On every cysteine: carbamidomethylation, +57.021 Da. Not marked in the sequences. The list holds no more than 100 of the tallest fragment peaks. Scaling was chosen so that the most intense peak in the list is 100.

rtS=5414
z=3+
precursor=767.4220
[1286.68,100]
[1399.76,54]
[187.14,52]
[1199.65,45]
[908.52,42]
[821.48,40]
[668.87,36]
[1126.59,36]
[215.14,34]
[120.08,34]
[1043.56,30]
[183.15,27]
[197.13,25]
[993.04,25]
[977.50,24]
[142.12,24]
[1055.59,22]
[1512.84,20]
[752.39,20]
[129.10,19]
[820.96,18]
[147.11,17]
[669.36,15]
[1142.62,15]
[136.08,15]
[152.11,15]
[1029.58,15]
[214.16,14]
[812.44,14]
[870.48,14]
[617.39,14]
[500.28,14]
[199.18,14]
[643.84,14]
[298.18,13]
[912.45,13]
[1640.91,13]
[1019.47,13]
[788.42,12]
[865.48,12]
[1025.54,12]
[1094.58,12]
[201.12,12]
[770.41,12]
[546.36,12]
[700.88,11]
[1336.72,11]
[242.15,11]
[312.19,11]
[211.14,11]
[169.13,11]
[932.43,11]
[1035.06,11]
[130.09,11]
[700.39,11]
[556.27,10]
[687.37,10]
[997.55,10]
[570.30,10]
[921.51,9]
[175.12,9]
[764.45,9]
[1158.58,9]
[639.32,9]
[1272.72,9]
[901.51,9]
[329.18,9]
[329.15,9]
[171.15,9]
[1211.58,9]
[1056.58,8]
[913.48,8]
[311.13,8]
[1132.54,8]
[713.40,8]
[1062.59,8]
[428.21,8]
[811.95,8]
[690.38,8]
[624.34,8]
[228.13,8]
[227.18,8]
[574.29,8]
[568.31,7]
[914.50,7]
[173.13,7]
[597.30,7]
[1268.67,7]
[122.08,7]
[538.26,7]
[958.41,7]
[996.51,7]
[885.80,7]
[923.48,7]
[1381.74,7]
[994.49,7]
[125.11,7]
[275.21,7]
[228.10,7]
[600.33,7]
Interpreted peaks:
147.11 y1
275.21 y2
546.36 y5
617.39 y6
764.45 y7
821.48 y8
908.52 y9
1055.59 y10
1142.62 y11
1199.65 y12
600.33 y12²⁺
1286.68 y13
643.84 y13²⁺
1399.76 y14
700.39 y14²⁺
1512.84 y15
1640.91 y16
820.96 y16²⁺
870.48 y17²⁺
993.04 y20²⁺
1043.56 y21²⁺
215.14 b2
788.42 b8
901.51 b9
129.10 y1-H2O
130.09 y1-NH3
1268.67 y13-H2O
1381.74 y14-H2O
811.95 y16-H2O²⁺
812.44 y16-NH3²⁺
1035.06 y21-NH3²⁺
197.13 b2-H2O
298.18 b3-H2O
770.41 b8-H2O
997.55 b10-NH3
187.14 a2
173.13 internal TV-CO
199.18 internal II-CO
201.12 internal TV
214.16 internal QI-CO
227.18 internal II
228.13 internal VQ
242.15 internal QI
329.18 internal TVQ
120.08 imm(F)
700.88 y14²⁺ 13C
Rank 1: LTTGSTVQIISGSFSGFAGTLKK - almost certain
Modifications: none
Formula: C103H170N26O33
Precursor mass error: +0.8 ppm
Bond coverage: 17 of 22
Protein: NusG-like N-terminal domain-containing protein (KIW84_076627, A0A9D5A1E2)
Organism: Pisum sativum
Measured neutral mass: 2299.244 Da
Residues the ladder does not order: L1-T2, G4-T6, G19-L21

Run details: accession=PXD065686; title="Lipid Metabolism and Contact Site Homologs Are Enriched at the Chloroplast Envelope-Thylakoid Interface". Sampled organism(s): Lathyrus oleraceus. Conditions of this sample: material: chloroplast membrane fraction; extract: sucrose gradient membrane fraction, in-gel tryptic digest. Enzyme used for proteolysis: trypsin. Run on Orbitrap Eclipse.